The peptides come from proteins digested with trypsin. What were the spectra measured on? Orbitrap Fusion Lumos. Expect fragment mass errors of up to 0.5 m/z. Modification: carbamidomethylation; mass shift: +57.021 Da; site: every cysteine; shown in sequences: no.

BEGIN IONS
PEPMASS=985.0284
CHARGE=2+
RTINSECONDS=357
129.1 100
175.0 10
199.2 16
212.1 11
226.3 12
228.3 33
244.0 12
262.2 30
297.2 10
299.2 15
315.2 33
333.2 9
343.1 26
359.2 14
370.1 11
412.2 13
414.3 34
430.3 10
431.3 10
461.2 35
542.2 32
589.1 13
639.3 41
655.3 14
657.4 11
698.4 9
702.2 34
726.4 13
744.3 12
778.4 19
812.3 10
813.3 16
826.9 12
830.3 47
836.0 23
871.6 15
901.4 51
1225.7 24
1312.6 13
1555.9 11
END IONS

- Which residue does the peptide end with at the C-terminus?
  R (arginine).

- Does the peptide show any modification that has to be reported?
  None.

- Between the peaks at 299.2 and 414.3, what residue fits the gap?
  The spacing of 115.1 matches aspartate (D), whose residue mass is 115.0.

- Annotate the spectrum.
  175.0: y1
228.3: b2
244.0: y2-H2O
262.2: y2
299.2: b3
315.2: y3-H2O
333.2: y3
414.3: b4
461.2: y4
542.2: b5
589.1: y5
639.3: b6-H2O
657.4: b6
702.2: y6
726.4: b7-H2O
744.3: b7
778.4: y14++
812.3: y7-H2O
813.3: a8 or y7-NH3
826.9: y15-H2O++
830.3: y7
836.0: y15++
871.6: y16++
901.4: y8
1225.7: y11
1312.6: y12
1555.9: y14

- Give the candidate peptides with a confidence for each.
  VKADKDSPNLAQLQQASR
Probability: 0.99

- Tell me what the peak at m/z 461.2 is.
  m/z 461.2 = y4; the last 4 residues (QASR), charge 1+.

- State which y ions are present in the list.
  y1, y2, y3, y4, y5, y6, y7, y8, y11, y12, y14, y15 and y16.

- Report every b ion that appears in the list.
  b2, b3, b4, b5, b6 and b7.

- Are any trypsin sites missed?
  missed=2; after K2 and K5.